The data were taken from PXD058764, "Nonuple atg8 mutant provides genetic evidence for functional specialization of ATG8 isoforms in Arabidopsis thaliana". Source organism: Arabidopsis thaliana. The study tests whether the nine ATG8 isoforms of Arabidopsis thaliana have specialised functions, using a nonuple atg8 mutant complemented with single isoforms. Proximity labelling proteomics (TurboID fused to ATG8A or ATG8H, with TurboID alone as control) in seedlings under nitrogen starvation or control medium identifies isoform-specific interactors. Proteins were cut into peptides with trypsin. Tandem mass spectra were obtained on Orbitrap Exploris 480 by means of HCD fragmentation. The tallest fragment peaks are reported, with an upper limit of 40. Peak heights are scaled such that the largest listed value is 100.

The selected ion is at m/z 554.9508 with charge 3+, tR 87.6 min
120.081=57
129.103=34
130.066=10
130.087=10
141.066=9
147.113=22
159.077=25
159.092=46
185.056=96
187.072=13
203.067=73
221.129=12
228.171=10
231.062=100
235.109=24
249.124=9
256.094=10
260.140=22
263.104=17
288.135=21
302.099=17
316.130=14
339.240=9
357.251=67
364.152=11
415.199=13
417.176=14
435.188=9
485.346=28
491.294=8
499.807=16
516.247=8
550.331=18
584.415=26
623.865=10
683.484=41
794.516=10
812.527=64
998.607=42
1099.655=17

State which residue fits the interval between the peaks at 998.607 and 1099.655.
Gap: 101.048 | Match: threonine (T) | Residue mass: 101.048

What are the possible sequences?
DDADFTWEVVKPLK
Certainty: firm

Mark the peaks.
y1 (147.113), y3 (357.251), y4 (485.346), y5 (584.415), y6 (683.484), y7 (812.527), y8 (998.607), y8^2 (499.807), y9 (1099.655), y9^2 (550.331), y10^2 (623.865), b2 (231.062), b3 (302.099), y1-H2O (129.103), y1-NH3 (130.087), y3-H2O (339.240), y7-H2O (794.516), y8-NH3^2 (491.294), a2 (203.067), int DA-CO (159.077), int DA (187.072), int FT-CO (221.129), int VK (228.171), int DF-CO (235.109), int FT (249.124), int TW-CO (260.140), int DF (263.104), int TW (288.135), int WE (316.130), int DFT (364.152), int WEV (415.199), int TWE (417.176), int ADFT (435.188), int TWEV (516.247), Imm-F (120.081), Imm-W (159.092)